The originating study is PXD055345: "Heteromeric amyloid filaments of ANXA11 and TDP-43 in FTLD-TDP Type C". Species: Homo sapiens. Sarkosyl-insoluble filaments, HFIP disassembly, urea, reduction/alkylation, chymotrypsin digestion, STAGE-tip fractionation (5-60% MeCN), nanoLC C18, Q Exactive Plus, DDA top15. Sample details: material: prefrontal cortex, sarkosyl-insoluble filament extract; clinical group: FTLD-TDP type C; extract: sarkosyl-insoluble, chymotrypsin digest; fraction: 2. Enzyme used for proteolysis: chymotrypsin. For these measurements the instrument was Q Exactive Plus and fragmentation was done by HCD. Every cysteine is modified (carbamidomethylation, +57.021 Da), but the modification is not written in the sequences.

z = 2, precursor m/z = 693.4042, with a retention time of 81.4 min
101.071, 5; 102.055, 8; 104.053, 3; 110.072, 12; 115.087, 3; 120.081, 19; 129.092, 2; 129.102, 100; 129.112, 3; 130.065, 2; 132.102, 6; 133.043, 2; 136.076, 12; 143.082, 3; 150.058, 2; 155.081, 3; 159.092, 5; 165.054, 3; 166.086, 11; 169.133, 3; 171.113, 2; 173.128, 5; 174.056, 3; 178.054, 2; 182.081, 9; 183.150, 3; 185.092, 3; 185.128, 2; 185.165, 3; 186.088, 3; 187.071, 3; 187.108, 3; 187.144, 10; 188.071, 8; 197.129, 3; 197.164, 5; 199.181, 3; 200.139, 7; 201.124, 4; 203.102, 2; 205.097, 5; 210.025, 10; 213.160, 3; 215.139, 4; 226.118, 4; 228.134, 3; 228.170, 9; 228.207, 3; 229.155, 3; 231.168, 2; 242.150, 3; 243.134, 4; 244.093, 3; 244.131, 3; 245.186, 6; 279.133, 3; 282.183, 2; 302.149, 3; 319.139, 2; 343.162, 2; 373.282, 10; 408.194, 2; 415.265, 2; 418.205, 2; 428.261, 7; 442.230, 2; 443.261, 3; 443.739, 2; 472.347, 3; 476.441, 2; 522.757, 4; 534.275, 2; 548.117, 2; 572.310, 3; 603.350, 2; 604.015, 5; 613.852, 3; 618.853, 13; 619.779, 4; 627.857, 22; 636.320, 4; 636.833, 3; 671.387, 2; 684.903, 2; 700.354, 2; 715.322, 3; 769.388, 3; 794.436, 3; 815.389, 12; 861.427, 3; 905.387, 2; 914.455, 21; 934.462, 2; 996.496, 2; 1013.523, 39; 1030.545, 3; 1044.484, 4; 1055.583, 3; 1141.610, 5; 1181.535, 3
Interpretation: KASGVEGADVVKLL
Match confidence: high, 99%
Other candidates: none in contention
Molecular formula: C61H108N16O20; Precursor error: +0.9 ppm; Intensity explained: 31%; Bond coverage: 9 of 13; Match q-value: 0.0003; Protein's organism: Homo sapiens; Residues whose order the peaks leave open: K1-A2, S3-V5, G7-A8
Peak assignments: 102.055 is imm(E), 132.102 is y1, 200.139 is b2, 226.118 is int SGV-H2O, 244.093 is int GAD, 244.131 is int SGV, 245.186 is y2, 343.162 is int GVEG, 373.282 is y3, 408.194 is b9++, 415.265 is a5, 443.261 is b5, 472.347 is y4, 572.310 is b6, 618.853 is b13-H2O++, 627.857 is b13++, 700.354 is b8, 815.389 is b9, 914.455 is b10, 996.496 is b11-NH3, 1013.523 is b11, 1141.610 is b12